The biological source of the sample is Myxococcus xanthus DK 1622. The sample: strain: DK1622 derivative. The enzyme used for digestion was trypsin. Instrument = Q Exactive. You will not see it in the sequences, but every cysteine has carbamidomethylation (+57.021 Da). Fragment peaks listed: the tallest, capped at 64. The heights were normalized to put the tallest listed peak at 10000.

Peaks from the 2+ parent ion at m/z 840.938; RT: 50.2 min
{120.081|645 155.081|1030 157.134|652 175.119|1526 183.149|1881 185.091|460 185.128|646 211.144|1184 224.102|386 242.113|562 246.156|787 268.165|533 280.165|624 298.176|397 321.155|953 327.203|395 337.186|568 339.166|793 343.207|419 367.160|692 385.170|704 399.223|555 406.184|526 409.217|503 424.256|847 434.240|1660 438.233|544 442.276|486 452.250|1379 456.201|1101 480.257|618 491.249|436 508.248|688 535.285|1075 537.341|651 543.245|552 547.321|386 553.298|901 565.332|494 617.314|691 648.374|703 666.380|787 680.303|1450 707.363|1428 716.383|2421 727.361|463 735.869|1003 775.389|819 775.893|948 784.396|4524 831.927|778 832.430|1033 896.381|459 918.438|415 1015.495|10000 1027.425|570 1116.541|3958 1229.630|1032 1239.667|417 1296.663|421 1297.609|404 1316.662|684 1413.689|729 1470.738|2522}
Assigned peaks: 175.119: y1 +R; 246.156: y2 +A; 409.217: y3 +Y; 480.257: y4 +A; 617.314: y5 +H; 716.383: y6 +V; 918.438: y8 +SD; 1015.495: y9 +P; 508.248: y9^2; 1116.541: y10 +T; 1229.630: y11 +L; 1316.662: y12 +S; 1413.689: y13 +P; 707.363: y13^2; 1470.738: y14 +G; 735.869: y14^2; 784.396: y15^2 +P; 211.144: b2 +LP; 268.165: b3 +G; 452.250: b5 +PS; 565.332: b6 +L; 666.380: b7 +T; 727.361: y14-NH3^2; 775.389: y15-H2O^2; 775.893: y15-NH3^2; 434.240: b5-H2O; 547.321: b6-H2O; 648.374: b7-H2O; 183.149: a2; 424.256: a5; 537.341: a6; 831.927: p-H2O^2; 832.430: p-NH3^2; 155.081: int PG; 185.091: int PS; 224.102: int GPS-H2O; 242.113: int GPS; 280.165: int PSL-H2O; 298.176: int PSL; 339.166: int PGPS; 399.223: int PSLT; 553.298: int PGPSLT
Ranked matches: {"LPGPSLTPSDVHAYAR": 0.99}
PTMs: none
Formula: C75H117N21O23
Taxon: Myxococcus xanthus